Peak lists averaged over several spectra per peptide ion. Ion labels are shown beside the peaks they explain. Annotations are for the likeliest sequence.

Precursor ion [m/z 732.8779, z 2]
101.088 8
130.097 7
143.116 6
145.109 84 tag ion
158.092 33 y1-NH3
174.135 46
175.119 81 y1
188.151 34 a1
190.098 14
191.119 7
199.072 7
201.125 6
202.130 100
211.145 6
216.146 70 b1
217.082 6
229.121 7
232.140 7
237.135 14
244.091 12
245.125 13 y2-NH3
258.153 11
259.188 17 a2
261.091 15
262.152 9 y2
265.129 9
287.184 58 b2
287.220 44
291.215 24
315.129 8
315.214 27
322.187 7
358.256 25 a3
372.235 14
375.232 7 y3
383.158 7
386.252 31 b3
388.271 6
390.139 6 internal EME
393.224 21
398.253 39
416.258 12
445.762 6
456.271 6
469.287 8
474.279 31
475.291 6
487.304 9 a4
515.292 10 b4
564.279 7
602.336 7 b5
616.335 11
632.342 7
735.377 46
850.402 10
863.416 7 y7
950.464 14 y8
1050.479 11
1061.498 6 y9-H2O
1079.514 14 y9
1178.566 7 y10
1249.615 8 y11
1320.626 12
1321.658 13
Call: (+144.10)-AAVESEMEVLSR (99%)
Mods: an iTRAQ 4-plex tag on the N-terminus
Calculated monoisotopic mass: 1463.7412 Da
Bond coverage: 8 of 11

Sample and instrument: The sample under study is from Arabidopsis thaliana. Fragmentation method: HCD.